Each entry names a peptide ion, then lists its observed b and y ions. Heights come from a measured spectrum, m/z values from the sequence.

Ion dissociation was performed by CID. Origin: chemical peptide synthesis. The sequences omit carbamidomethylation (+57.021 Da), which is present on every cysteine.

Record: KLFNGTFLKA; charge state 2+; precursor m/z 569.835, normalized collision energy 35
m/z:218.150; y:14; ann:y2
m/z:242.186; y:8; ann:b2
m/z:331.187; y:5; ann:b6 2+
m/z:331.234; y:5; ann:y3
m/z:389.255; y:5; ann:b3
m/z:449.245; y:1; ann:y8 2+
m/z:461.263; y:1; ann:b8 2+
m/z:478.302; y:4; ann:y4
m/z:503.298; y:3; ann:b4
m/z:525.311; y:6; ann:b9 2+
m/z:560.319; y:3; ann:b5
m/z:579.350; y:1; ann:y5
m/z:636.372; y:8; ann:y6
m/z:661.367; y:5; ann:b6
m/z:750.414; y:10; ann:y7
m/z:808.435; y:21; ann:b7
m/z:897.483; y:37; ann:y8
m/z:921.519; y:100; ann:b8
m/z:1010.567; y:30; ann:y9
m/z:1049.614; y:1; ann:b9

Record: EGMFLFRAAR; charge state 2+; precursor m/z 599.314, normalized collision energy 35
m/z:175.119; y:6; ann:y1
m/z:187.071; y:1; ann:b2
m/z:246.156; y:4; ann:y2
m/z:310.685; y:2; ann:y5 2+
m/z:317.193; y:6; ann:y3
m/z:318.112; y:5; ann:b3
m/z:367.227; y:3; ann:y6 2+
m/z:440.761; y:8; ann:y7 2+
m/z:441.221; y:8; ann:b7 2+
m/z:465.180; y:4; ann:b4
m/z:473.294; y:3; ann:y4
m/z:476.739; y:3; ann:b8 2+
m/z:506.281; y:7; ann:y8 2+
m/z:512.258; y:4; ann:b9 2+
m/z:534.792; y:100; ann:y9 2+
m/z:578.264; y:12; ann:b5
m/z:620.363; y:6; ann:y5
m/z:725.333; y:2; ann:b6
m/z:733.447; y:3; ann:y6
m/z:880.515; y:3; ann:y7
m/z:881.434; y:3; ann:b7
m/z:952.471; y:3; ann:b8
m/z:1011.556; y:1; ann:y8
m/z:1023.508; y:27; ann:b9
m/z:1068.577; y:2; ann:y9

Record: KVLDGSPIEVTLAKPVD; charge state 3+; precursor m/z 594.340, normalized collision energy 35
m/z:171.131; y:1; ann:b3 2+
m/z:228.171; y:1; ann:b2
m/z:233.113; y:1; ann:y2
m/z:300.671; y:1; ann:b6 2+
m/z:321.695; y:1; ann:y6 2+
m/z:330.166; y:7; ann:y3
m/z:341.255; y:2; ann:b3
m/z:349.198; y:1; ann:b7 2+
m/z:372.219; y:3; ann:y7 2+
m/z:405.740; y:1; ann:b8 2+
m/z:421.753; y:2; ann:y8 2+
m/z:456.282; y:2; ann:b4
m/z:458.261; y:15; ann:y4
m/z:470.261; y:3; ann:b9 2+
m/z:486.274; y:2; ann:y9 2+
m/z:513.303; y:1; ann:b5
m/z:519.795; y:9; ann:b10 2+
m/z:529.298; y:35; ann:y5
m/z:542.816; y:1; ann:y10 2+
m/z:570.319; y:17; ann:b11 2+
m/z:600.335; y:3; ann:b6
m/z:626.861; y:24; ann:b12 2+
m/z:634.858; y:1; ann:y12 2+
m/z:642.382; y:11; ann:y6
m/z:662.380; y:24; ann:b13 2+
m/z:697.388; y:1; ann:b7
m/z:726.427; y:16; ann:b14 2+
m/z:743.430; y:8; ann:y7
m/z:774.953; y:1; ann:b15 2+
m/z:777.425; y:1; ann:y15 2+
m/z:810.472; y:2; ann:b8
m/z:824.488; y:100; ann:b16 2+
m/z:842.498; y:1; ann:y8
m/z:939.515; y:3; ann:b9
m/z:971.541; y:1; ann:y9
m/z:1038.583; y:2; ann:b10
m/z:1084.625; y:1; ann:y10
m/z:1139.631; y:1; ann:b11
m/z:1252.715; y:1; ann:b12
m/z:1323.752; y:2; ann:b13
m/z:1325.731; y:1; ann:y13

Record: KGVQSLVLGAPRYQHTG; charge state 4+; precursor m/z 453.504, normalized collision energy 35
m/z:143.100; y:1; ann:b3 2+
m/z:157.577; y:1; ann:y3 2+
m/z:177.087; y:1; ann:y2
m/z:186.124; y:1; ann:b2
m/z:207.129; y:1; ann:b4 2+
m/z:221.606; y:1; ann:y4 2+
m/z:250.645; y:2; ann:b5 2+
m/z:254.461; y:1; ann:y6 3+
m/z:285.192; y:1; ann:b3
m/z:303.138; y:1; ann:y5 2+
m/z:307.187; y:8; ann:b6 2+
m/z:310.491; y:1; ann:y8 3+
m/z:314.146; y:1; ann:y3
m/z:329.498; y:1; ann:y9 3+
m/z:356.721; y:17; ann:b7 2+
m/z:367.193; y:43; ann:y10 3+
m/z:381.188; y:1; ann:y6 2+
m/z:400.216; y:27; ann:y11 3+
m/z:402.915; y:1; ann:b12 3+
m/z:413.251; y:23; ann:b4
m/z:413.263; y:23; ann:b8 2+
m/z:429.714; y:6; ann:y7 2+
m/z:437.910; y:3; ann:y12 3+
m/z:441.774; y:3; ann:b9 2+
m/z:442.204; y:3; ann:y4
m/z:457.270; y:1; ann:b13 3+
m/z:465.233; y:3; ann:y8 2+
m/z:466.921; y:1; ann:y13 3+
m/z:477.293; y:1; ann:b10 2+
m/z:493.744; y:100; ann:y9 2+
m/z:500.283; y:10; ann:b5
m/z:509.607; y:1; ann:y14 3+
m/z:542.630; y:1; ann:y15 3+
m/z:545.642; y:1; ann:b15 3+
m/z:550.286; y:77; ann:y10 2+
m/z:579.325; y:2; ann:b16 3+
m/z:599.820; y:39; ann:y11 2+
m/z:605.268; y:1; ann:y5
m/z:613.367; y:32; ann:b6
m/z:656.362; y:1; ann:y12 2+
m/z:685.401; y:1; ann:b13 2+
m/z:699.878; y:1; ann:y13 2+
m/z:712.435; y:31; ann:b7
m/z:749.430; y:1; ann:b14 2+
m/z:761.369; y:1; ann:y6
m/z:763.907; y:1; ann:y14 2+
m/z:813.442; y:1; ann:y15 2+
m/z:825.519; y:1; ann:b8
m/z:858.422; y:1; ann:y7
m/z:868.484; y:1; ann:b16 2+
m/z:882.541; y:1; ann:b9
m/z:953.578; y:1; ann:b10